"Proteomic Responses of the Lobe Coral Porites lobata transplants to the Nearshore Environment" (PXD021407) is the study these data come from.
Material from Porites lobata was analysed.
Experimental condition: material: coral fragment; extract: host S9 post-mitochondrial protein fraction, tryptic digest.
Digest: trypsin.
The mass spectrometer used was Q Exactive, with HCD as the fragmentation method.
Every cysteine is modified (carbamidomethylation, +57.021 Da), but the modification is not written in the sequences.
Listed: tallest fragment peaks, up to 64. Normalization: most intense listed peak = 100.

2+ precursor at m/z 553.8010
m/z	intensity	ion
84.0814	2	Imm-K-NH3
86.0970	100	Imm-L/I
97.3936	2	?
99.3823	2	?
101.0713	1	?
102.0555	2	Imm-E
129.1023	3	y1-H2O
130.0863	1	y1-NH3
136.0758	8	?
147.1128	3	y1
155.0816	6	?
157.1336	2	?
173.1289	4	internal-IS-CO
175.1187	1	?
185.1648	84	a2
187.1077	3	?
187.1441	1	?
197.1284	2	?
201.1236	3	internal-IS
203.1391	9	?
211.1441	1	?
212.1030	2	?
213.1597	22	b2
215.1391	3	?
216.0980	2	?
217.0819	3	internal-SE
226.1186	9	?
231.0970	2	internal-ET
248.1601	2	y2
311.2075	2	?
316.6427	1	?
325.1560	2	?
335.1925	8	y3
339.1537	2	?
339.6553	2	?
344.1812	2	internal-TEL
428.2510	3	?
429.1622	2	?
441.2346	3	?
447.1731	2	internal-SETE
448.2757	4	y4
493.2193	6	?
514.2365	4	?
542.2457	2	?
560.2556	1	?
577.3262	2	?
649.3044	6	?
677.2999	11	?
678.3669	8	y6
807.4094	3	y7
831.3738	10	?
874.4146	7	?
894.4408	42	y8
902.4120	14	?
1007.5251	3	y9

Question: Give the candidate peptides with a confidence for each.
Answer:
1) VISETELSTK - 99%

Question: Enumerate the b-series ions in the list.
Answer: b2.

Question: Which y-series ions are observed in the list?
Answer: y1, y2, y3, y4, y6, y7, y8 and y9.

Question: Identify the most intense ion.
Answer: That peak, m/z 86.0970, is Imm-L/I: the immonium ion of leucine or isoleucine.

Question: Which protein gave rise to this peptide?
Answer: Uncharacterized protein (PLOB_00023445, A0ABN8NPU8), residues 127 to 136.